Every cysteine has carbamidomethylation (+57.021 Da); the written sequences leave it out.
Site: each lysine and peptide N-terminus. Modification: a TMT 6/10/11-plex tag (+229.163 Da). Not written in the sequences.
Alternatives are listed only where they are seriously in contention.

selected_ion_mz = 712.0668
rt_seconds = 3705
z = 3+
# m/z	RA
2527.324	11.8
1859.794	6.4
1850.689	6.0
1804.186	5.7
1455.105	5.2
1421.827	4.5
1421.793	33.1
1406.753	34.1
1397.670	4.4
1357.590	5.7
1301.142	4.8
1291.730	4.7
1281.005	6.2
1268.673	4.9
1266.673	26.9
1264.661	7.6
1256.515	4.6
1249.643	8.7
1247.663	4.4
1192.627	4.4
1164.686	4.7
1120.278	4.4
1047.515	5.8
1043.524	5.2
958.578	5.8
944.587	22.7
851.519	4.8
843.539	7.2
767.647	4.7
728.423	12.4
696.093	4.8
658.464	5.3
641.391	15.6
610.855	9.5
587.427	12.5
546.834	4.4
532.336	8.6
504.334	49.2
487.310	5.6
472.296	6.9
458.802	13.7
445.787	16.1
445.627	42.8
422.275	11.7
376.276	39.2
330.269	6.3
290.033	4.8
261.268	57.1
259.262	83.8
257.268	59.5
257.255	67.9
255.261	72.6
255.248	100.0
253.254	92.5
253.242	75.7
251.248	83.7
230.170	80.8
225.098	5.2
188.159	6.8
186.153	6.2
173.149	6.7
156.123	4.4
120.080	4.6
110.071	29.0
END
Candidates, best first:
1. KAANTFEADSHQK 0.99
Mods: only the fixed ones | Molecular formula: C85[13C]12H155N22[15N]3O28 | Calculated monoisotopic mass: 2133.1787 Da | Precursor mass error: -0.1 ppm | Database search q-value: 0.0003 | Source protein: Dolichyl-diphosphooligosaccharide--protein glycosyltransferase subunit 2 (MGAL_10B046486, A0A8B6DX16) | Residues: 402-414 | Organism: Mytilus galloprovincialis | Measured neutral mass: 2133.179 Da | Stretches of unproven order: A3-N4
Peak assignments: 376.28: y1, 504.33: y2, 641.39: y3, 728.42: y4, 1043.52: y7, 587.43: b1, 658.46: b2, 843.54: b4, 422.28: b4 2+, 944.59: b5, 610.86: b7 2+, 1291.73: b8, 1406.75: b9, 487.31: y2-NH3, 110.07: imm H, 120.08: imm F, 230.17: tag ion

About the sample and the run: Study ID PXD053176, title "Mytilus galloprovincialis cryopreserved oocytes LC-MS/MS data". The sample under study is from Mytilus galloprovincialis. Experimental condition: material: oocytes; multiplexed conditions: seawater control, DMSO 1.5 M, ethylene glycol 1.5 M, each cryoprotectant with flash freezing or monitored slow freezing; fraction: 4. The digest was prepared with trypsin. The mass spectrometer was LTQ Orbitrap Elite.